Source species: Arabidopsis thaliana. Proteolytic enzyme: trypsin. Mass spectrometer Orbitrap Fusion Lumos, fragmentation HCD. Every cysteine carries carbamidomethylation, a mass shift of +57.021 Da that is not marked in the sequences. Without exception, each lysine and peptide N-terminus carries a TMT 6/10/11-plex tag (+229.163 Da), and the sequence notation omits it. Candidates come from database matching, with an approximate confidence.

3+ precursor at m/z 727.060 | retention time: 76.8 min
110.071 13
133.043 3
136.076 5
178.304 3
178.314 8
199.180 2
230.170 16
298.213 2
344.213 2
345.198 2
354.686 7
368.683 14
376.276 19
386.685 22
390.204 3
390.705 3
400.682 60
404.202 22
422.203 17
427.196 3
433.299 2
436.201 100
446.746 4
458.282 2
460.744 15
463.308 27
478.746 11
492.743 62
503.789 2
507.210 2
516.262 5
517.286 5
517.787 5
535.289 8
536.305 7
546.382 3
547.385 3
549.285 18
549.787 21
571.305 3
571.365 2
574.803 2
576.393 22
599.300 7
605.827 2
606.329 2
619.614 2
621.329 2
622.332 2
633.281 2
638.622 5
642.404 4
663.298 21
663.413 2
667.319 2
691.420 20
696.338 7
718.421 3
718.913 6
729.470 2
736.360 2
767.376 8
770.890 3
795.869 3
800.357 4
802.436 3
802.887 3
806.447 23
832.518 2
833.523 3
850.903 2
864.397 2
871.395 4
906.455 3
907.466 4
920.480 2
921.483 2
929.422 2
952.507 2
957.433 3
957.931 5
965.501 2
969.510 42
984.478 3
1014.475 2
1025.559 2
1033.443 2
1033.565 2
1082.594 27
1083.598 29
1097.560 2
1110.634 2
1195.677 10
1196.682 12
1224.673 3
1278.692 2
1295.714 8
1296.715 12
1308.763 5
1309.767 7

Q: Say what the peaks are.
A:
| m/z | ion |
|---|---|
| 110.071 | imm(H) |
| 136.076 | imm(Y) |
| 230.170 | intact tag |
| 298.213 | internal ALI |
| 345.198 | b1 |
| 376.276 | y1 |
| 400.682 | b5^2 |
| 427.196 | b6-18^2 |
| 436.201 | b6^2 |
| 463.308 | y2 |
| 492.743 | b7^2 |
| 507.210 | internal IYDD |
| 516.262 | b3 |
| 549.285 | b8^2 |
| 549.787 | b8^2 M+1 |
| 576.393 | y3 |
| 599.300 | b4-64 |
| 605.827 | b9^2 |
| 606.329 | b9^2 M+1 |
| 663.298 | b4 |
| 691.420 | y4 |
| 736.360 | b11-17^2 |
| 800.357 | b5 |
| 806.447 | y5 |
| 871.395 | b6 |
| 920.480 | b7-64 |
| 921.483 | b7-64 M+1 |
| 969.510 | y6 |
| 984.478 | b7 |
| 1033.565 | b8-64 |
| 1082.594 | y7 |
| 1083.598 | y7 M+1 |
| 1097.560 | b8 |
| 1195.677 | y8 |
| 1196.682 | y8 M+1 |
| 1308.763 | y9 |
| 1309.767 | y9 M+1 |

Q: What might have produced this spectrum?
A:
  DNGM(+15.99)HALIIYDDLSK: fairly confident

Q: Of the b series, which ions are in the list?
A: b1, b3, b4, b5, b6, b7, b8 and b9.